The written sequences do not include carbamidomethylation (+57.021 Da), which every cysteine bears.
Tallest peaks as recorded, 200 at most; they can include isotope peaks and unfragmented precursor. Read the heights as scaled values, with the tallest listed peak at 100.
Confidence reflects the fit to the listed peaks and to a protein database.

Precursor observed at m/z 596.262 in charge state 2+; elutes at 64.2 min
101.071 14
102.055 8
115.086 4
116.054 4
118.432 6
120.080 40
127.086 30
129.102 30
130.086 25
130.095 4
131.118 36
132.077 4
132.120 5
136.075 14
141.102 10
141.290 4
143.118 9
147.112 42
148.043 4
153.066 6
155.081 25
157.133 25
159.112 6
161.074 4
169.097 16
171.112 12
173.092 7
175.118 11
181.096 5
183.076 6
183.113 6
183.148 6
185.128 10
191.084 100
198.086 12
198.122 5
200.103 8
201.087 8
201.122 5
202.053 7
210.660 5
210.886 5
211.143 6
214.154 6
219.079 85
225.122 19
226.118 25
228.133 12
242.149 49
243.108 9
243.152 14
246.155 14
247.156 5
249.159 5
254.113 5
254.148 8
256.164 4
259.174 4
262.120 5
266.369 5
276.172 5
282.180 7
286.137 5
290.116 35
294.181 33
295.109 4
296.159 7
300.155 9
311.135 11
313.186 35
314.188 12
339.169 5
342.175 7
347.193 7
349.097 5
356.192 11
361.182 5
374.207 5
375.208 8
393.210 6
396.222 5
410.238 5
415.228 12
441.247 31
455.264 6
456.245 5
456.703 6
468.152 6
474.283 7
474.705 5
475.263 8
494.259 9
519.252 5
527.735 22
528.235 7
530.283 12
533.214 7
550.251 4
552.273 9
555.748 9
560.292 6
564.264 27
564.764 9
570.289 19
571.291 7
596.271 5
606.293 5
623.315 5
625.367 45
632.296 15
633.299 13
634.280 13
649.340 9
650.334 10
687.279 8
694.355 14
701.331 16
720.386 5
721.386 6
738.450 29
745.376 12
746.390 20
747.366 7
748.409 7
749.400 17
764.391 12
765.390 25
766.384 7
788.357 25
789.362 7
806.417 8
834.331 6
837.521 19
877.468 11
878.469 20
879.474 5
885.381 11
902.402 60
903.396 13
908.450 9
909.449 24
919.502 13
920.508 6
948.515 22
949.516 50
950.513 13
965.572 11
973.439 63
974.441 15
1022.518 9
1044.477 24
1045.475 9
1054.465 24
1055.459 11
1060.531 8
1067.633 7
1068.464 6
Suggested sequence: M[Oxidation]AANSMEFFK, high, 99%
Monoisotopic mass: 1190.5100 Da
Bonds covered: 9 of 9
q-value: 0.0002
From protein: Fe2OG dioxygenase domain-containing protein (AXG93_4689s1130, A0A176WKE4)
Taxon: Marchantia polymorpha
Marked peaks:
y1	147.11
y2	294.18
y3	441.25
y4	570.29
y5	701.33
y6	788.36
y7	902.40
y8	973.44
y9	1044.48
b2	219.08
b3	290.12
y1-H2O	129.10
y1-NH3	130.09
y2-H2O	276.17
y4-H2O	552.27
y7-NH3	885.38
b2-CH4SO	155.08
b3-CH4SO	226.12
b7-CH4SO	687.28
a2	191.08
a3	262.12
parent-CH4SO++	564.26
immonium E	102.06
immonium F	120.08
parent-CH4SO++ iso1	564.76
y4 iso1	571.29
y6 iso1	789.36
y8 iso1	974.44
y9 iso1	1045.48
Probable co-eluting peptide: LQALAAQFAEK [z=2] - b2 242.15, b3 313.19, y3 347.19, y4 494.26, y7 764.39, y8 877.47, y9 948.52

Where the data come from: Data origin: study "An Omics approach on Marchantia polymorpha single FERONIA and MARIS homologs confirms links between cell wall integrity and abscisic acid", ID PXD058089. Species: Marchantia polymorpha. The sample: run type: fraction series; material: thallus with rhizoids; pooled conditions: Tak-1, Tak-2, Mpfer-1, Mpmri-1; extract: strong cation exchange fractionation; fraction: SCX fraction 6. Protease used: trypsin. Precursors were fragmented using HCD; instrument: Q Exactive Plus.